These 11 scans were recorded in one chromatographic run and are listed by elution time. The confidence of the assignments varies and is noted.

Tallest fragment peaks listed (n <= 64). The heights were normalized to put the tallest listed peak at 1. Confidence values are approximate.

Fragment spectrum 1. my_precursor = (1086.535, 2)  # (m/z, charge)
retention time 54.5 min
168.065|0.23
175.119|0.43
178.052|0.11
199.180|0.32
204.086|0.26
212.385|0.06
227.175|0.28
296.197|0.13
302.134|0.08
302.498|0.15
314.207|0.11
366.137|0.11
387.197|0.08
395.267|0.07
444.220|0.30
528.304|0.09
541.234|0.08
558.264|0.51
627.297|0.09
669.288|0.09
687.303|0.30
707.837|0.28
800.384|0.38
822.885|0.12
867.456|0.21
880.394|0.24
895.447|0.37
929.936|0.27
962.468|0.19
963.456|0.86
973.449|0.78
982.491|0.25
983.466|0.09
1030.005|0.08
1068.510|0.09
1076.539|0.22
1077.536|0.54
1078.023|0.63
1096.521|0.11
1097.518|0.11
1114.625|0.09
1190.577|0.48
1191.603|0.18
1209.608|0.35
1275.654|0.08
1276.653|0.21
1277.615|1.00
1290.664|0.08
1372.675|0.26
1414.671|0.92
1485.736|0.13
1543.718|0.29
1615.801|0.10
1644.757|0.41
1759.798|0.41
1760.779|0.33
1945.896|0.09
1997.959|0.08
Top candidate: LISVDTEHSNIYLQ[Deamidated]NGPDR
Match confidence: probable
Runners-up: none found
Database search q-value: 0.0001; Organism: Homo sapiens; Precursor neutral mass: 2171.055 Da
Fragment annotation: 175.119 (y1+), 387.197 (y3+), 444.220 (y4+), 558.264 (y5+), 687.303 (y6+), 800.384 (y7+), 963.456 (y8+), 1076.539 (y9+), 1190.577 (y10+), 1277.615 (y11+), 1414.671 (y12+), 707.837 (y12++), 1543.718 (y13+), 1644.757 (y14+), 822.885 (y14++), 1759.798 (y15+), 880.394 (y15++), 929.936 (y16++), 1945.896 (y17+), 973.449 (y17++), 1030.005 (y18++), 227.175 (b2+), 314.207 (b3+), 528.304 (b5+), 895.447 (b8+), 982.491 (b9+), 1096.521 (b10+), 1209.608 (b11+), 1372.675 (b12+), 1485.736 (b13+), 1997.959 (b18+), 541.234 (y5-NH3+), 669.288 (y6-H2O+), 296.197 (b3-H2O+), 395.267 (b4-H2O+), 1191.603 (b11-H2O+), 199.180 (a2+), 867.456 (a8+), 1077.536 (precursor-H2O++), 1078.023 (precursor-NH3++), 302.134 (internal-SVD), 1097.518 (b10+ isotope)

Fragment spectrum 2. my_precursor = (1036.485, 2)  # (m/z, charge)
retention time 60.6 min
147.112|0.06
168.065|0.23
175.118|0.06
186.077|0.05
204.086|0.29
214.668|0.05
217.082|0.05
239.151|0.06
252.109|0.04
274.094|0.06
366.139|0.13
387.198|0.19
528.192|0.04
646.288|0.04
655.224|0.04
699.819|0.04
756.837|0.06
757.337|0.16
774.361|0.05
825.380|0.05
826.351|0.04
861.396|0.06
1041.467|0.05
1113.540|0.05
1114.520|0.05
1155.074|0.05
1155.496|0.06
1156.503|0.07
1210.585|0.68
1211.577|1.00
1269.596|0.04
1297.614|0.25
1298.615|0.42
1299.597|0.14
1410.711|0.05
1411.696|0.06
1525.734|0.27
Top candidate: SEGSSVNLSPPLEQ[Deamidated]C[Carbamidomethyl]VPDR
Match confidence: favoured
Runners-up: SEGSSVN[Deamidated]LSPPLEQC[Carbamidomethyl]VPDR (outside chance)
Positional isomers that this scan does not fully resolve.
Organism: Homo sapiens; Precursor neutral mass: 2070.955 Da
Fragment annotation for the first candidate: 175.118 (y1+), 387.198 (y3+), 646.288 (y5+), 1114.520 (y9+), 1211.577 (y10+), 1298.615 (y11+), 1411.696 (y12+), 1525.734 (y13+), 217.082 (b2+), 774.361 (b8+), 861.396 (b9+), 1297.614 (b13+), 757.337 (b8-NH3+)

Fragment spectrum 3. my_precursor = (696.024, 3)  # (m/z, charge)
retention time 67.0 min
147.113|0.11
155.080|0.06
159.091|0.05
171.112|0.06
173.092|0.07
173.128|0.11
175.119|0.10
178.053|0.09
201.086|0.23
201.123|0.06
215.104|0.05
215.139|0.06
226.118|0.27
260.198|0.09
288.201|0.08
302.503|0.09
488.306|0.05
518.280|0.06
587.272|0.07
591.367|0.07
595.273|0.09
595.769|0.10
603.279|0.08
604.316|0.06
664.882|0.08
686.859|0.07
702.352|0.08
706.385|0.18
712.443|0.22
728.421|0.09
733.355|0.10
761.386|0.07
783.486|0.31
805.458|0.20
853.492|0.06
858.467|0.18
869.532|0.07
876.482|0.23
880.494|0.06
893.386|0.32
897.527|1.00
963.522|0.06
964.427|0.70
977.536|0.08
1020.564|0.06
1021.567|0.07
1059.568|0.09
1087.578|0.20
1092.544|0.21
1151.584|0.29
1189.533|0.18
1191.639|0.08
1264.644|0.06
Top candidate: FVRLPVANPQAC[Carbamidomethyl]ENW[Oxidation]LR
Match confidence: favoured
Runners-up: none found
Precursor neutral mass: 2085.050 Da
Fragment annotation: 175.119 (y1+), 288.201 (y2+), 604.316 (y4+), 733.355 (y5+), 893.386 (y6+), 964.427 (y7+), 1189.533 (y9+), 595.273 (y9++), 712.443 (b6+), 783.486 (b7+), 897.527 (b8+), 880.494 (b8-NH3+), 977.536 (b9-NH3+), 869.532 (a8+), 171.112 (internal-VA), 226.118 (internal-PQ), 159.091 (W immonium), 595.769 (y9++ isotope)

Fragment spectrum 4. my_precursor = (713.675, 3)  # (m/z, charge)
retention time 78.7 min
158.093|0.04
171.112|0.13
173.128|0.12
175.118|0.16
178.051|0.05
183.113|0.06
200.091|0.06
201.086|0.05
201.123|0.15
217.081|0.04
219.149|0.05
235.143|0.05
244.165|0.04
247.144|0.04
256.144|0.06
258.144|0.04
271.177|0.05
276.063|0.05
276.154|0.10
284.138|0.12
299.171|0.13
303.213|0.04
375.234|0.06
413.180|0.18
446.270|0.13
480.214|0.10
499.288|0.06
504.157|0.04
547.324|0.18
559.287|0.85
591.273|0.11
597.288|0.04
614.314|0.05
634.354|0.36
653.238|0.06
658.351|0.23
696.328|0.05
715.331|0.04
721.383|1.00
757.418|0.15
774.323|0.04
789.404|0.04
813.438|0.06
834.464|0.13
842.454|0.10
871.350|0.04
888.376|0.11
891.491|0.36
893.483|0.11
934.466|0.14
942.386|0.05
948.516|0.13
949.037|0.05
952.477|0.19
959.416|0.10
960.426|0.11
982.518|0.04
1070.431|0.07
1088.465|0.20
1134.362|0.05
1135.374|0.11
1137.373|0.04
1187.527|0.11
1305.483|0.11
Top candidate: no peptide assigned
Precursor neutral mass: 2138.003 Da

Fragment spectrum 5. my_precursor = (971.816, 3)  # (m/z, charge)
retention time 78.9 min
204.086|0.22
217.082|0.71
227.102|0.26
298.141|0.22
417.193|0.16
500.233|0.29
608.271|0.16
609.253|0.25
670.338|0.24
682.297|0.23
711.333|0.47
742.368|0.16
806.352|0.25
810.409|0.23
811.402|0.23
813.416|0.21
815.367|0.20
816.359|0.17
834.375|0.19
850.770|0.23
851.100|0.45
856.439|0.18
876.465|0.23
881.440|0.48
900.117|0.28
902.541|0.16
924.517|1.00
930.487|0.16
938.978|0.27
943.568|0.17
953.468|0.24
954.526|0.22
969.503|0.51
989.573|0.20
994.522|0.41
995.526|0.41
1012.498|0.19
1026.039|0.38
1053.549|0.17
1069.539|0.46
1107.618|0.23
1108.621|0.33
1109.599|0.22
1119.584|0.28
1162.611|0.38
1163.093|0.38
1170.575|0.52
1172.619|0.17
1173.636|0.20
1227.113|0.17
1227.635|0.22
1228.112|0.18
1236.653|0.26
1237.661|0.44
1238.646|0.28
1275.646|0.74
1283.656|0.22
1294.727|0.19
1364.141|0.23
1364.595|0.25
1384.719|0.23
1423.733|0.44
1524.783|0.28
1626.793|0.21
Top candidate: no confident match
Precursor neutral mass: 2912.426 Da

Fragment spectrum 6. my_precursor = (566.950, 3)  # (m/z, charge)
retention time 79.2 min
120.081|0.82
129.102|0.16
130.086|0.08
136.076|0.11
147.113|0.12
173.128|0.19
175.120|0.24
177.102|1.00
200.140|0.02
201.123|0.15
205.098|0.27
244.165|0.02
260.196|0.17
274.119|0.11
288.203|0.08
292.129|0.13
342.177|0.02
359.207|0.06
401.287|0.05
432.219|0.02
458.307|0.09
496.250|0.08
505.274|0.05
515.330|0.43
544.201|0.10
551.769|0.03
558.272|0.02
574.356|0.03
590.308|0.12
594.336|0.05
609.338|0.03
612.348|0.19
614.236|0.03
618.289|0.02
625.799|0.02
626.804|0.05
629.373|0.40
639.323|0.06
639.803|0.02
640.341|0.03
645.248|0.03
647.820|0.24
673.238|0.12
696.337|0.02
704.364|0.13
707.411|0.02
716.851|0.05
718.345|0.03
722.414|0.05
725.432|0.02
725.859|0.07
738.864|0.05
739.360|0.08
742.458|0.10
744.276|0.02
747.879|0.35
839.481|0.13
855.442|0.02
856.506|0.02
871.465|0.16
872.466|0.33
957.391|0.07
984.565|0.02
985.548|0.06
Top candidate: GFSLDEATNLNGGLLR with a sodium ion in place of a proton (+21.982 Da); the site is not settled
Match confidence: probable
Runners-up: none found
Organism: Homo sapiens; Precursor neutral mass: 1697.828 Da
Fragment annotation: 175.120 (y1+), 288.203 (y2+), 401.287 (y3+), 458.307 (y4+), 515.330 (y5+), 629.373 (y6+), 742.458 (y7+), 856.506 (y8+), 590.308 (y11++), 647.820 (y12++), 704.364 (y13++), 747.879 (y14++), 205.098 (b2+), 292.129 (b3+), 957.391 (b9+), 612.348 (y6-NH3+), 725.432 (y7-NH3+), 839.481 (y8-NH3+), 739.360 (y14-NH3++), 274.119 (b3-H2O+), 177.102 (a2+), 173.128 (internal-SL-CO), 201.123 (internal-SL), 342.177 (internal-NLN), 120.081 (F immonium)

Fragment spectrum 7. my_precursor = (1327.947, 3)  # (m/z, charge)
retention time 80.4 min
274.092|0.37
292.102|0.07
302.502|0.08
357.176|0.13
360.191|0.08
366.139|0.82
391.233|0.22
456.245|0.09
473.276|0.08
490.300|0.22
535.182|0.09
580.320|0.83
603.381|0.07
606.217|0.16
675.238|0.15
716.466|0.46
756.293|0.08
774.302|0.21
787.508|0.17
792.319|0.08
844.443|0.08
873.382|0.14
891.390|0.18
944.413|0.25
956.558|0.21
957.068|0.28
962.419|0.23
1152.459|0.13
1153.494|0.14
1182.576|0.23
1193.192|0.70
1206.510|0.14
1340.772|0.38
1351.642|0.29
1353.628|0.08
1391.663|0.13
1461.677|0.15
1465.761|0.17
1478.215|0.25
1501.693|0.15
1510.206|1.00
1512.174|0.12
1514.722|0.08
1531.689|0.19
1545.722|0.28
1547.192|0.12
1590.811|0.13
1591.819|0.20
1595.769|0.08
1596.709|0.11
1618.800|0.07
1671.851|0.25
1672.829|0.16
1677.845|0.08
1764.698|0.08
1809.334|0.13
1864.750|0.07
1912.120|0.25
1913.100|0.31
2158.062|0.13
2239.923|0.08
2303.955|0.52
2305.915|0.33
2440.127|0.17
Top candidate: C[Carbamidomethyl]SGTEASVVAPPPVVLLPDVETPSEEDC[Carbamidomethyl]M[Oxidation]FGNGKGYR isolated at M+1
Match confidence: outside chance
Runners-up: C[Carbamidomethyl]SGTEASVVAPPPVVLLPDVETPSEEDC[Carbamidomethyl]M[Oxidation]FGN[Deamidated]GKGYR (outside chance)
A deamidated peptide is hard to tell from a heavier isotope of the unmodified one.
Precursor neutral mass: 3980.819 Da (M+1 peak)
Fragment annotation for the first candidate: 580.320 (y5+), 2303.955 (y20+), 1152.459 (y20++), 1461.677 (y26++), 1510.206 (y27++), 1545.722 (y28++), 535.182 (b5+), 606.217 (b6+), 792.319 (b8+), 891.390 (b9+), 962.419 (b10+), 1478.215 (y27-CH4SO++), 1501.693 (y27-NH3++), 675.238 (b7-H2O+), 774.302 (b8-H2O+), 873.382 (b9-H2O+), 944.413 (b10-H2O+), 391.233 (internal-PPPV), 490.300 (internal-PPPVV), 603.381 (internal-PPPVVL)

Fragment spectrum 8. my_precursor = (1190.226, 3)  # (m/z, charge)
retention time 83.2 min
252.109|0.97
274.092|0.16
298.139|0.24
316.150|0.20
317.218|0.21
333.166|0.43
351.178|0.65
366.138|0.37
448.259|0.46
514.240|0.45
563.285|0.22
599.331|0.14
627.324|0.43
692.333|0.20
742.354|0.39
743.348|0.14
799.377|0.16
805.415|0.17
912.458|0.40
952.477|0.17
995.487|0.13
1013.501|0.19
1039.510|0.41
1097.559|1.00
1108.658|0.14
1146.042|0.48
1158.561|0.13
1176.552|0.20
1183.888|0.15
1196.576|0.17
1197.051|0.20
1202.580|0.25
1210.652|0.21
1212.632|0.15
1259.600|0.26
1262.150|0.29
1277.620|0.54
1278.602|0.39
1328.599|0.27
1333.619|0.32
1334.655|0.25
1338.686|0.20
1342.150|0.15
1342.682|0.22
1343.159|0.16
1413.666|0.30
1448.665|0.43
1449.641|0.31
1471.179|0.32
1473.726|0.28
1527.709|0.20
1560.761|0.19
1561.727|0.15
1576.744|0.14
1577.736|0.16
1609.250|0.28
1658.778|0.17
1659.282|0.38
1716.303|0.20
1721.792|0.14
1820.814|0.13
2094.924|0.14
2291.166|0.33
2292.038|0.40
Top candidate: HNVYIN[Deamidated]GITYTPVSSTNEKDMYSFLEDMGLK isolated at M+1
Match confidence: probable
Runners-up: none found
Organism: Homo sapiens; Precursor neutral mass: 3567.656 Da (M+1 peak)
Fragment annotation: 317.218 (y3+), 448.259 (y4+), 563.285 (y5+), 692.333 (y6+), 805.415 (y7+), 952.477 (y8+), 1039.510 (y9+), 1202.580 (y10+), 1333.619 (y11+), 1448.665 (y12+), 1576.744 (y13+), 2094.924 (y18+), 1146.042 (y20++), 1196.576 (y21++), 1328.599 (y23++), 1413.666 (y25++), 1471.179 (y26++), 1527.709 (y27++), 1609.250 (y28++), 1658.778 (y29++), 252.109 (b2+), 351.178 (b3+), 514.240 (b4+), 627.324 (b5+), 742.354 (b6+), 799.377 (b7+), 912.458 (b8+), 1013.501 (b9+), 1176.552 (b10+), 1277.620 (b11+), 1473.726 (b13+), 1560.761 (b14+), 333.166 (b3-H2O+), 995.487 (b9-H2O+), 1158.561 (b10-H2O+), 1259.600 (b11-H2O+), 599.331 (a5+), 1183.888 (precursor-H2O+++), 1577.736 (y13+ isotope), 1659.282 (y29++ isotope)

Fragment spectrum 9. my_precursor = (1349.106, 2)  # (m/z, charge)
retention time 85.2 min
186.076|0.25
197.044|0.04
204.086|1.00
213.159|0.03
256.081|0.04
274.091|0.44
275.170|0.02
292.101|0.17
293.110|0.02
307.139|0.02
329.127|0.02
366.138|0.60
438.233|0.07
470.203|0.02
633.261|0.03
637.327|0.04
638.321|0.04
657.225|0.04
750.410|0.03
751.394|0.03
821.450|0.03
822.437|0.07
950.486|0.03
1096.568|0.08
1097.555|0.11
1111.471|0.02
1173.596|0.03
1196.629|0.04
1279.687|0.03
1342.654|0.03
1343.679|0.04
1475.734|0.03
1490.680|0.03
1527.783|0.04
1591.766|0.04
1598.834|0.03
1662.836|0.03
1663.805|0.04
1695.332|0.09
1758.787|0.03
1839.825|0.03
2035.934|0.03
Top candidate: YYGGGYGSTQ[Deamidated]ATFM[Oxidation]VFQ[Deamidated]ALAQYQK
Match confidence: uncertain
Runners-up: YYGGGYGSTQ[Deamidated]ATFM[Oxidation]VFQALAQ[Deamidated]YQK (outside chance); YYGGGYGSTQATFM[Oxidation]VFQALAQ[Deamidated]YQK isolated at M+1 (outside chance)
Precursor neutral mass: 2696.197 Da
Fragment annotation for the first candidate: 275.170 (y2+), 438.233 (y3+), 637.327 (y5+), 750.410 (y6+), 821.450 (y7+), 950.486 (y8+), 1097.555 (y9+), 1196.629 (y10+), 1343.679 (y11+), 1591.766 (y13+), 1662.836 (y14+), 1527.783 (y13-CH4SO+), 366.138 (b3-H2O+)

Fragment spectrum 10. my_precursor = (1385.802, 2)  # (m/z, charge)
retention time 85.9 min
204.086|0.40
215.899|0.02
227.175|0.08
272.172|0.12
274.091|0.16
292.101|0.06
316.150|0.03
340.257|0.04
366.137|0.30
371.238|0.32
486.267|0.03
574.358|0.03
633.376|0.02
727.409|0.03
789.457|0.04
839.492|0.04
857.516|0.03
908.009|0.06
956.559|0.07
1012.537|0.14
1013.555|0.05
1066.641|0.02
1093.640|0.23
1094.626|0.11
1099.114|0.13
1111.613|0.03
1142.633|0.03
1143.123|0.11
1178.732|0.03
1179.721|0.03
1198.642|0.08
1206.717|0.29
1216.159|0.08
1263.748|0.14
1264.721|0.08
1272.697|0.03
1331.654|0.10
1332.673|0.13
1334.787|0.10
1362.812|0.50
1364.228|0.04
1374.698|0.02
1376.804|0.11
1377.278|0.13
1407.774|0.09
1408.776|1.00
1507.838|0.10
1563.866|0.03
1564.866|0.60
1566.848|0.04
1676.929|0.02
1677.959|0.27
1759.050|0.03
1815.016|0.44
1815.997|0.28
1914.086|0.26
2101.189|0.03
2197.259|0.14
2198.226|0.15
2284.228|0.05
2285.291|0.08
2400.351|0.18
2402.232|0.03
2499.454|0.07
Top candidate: LLLFSPSVVHLGVPLSVGVQ[Deamidated]LQDVPR
Match confidence: probable
Runners-up: none found
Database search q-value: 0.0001; Precursor neutral mass: 2769.589 Da
Fragment annotation: 272.172 (y2+), 371.238 (y3+), 486.267 (y4+), 727.409 (y6+), 1012.537 (y9+), 1111.613 (y10+), 1198.642 (y11+), 1408.776 (y13+), 1507.838 (y14+), 1564.866 (y15+), 1677.959 (y16+), 839.492 (y16++), 1815.016 (y17+), 908.009 (y17++), 1914.086 (y18+), 2197.259 (y21+), 1099.114 (y21++), 2284.228 (y22+), 1142.633 (y22++), 1216.159 (y23++), 1272.697 (y24++), 227.175 (b2+), 340.257 (b3+), 574.358 (b5+), 857.516 (b8+), 1093.640 (b10+), 1206.717 (b11+), 1263.748 (b12+), 1362.812 (b13+), 1759.050 (b17+), 2285.291 (b22+), 2400.351 (b23+), 2499.454 (b24+), 1178.732 (a11+), 1376.804 (precursor-H2O++), 1377.278 (precursor-NH3++)

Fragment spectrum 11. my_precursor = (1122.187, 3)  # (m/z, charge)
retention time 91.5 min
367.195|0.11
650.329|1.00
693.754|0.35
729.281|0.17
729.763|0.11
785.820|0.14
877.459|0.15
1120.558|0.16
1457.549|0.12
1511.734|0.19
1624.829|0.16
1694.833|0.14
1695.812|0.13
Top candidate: QPNC[Carbamidomethyl]DDPETEEAALVAIDYINQ[Deamidated]NLPWGYK
Match confidence: uncertain
Runners-up: QPNC[Carbamidomethyl]DDPETEEAALVAIDYIN[Deamidated]QNLPWGYK (outside chance)
Positional isomers that this scan does not fully resolve.
Organism: Homo sapiens; Precursor neutral mass: 3363.539 Da
Fragment annotation for the first candidate: 367.195 (y3+), 650.329 (y5+), 877.459 (y7+), 1120.558 (y9+), 1511.734 (y12+), 1624.829 (y13+), 1695.812 (y14+), 1457.549 (b13+)

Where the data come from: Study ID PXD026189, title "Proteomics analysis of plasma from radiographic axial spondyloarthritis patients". The sample was obtained from Homo sapiens. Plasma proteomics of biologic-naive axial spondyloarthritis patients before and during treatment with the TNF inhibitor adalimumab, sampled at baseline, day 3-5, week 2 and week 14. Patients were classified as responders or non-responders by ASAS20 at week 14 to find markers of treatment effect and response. Experimental condition: material: depleted plasma; treatment: adalimumab; clinical group: axial spondyloarthritis, non-responder. enzyme=trypsin. MS/MS acquired on Q Exactive HF.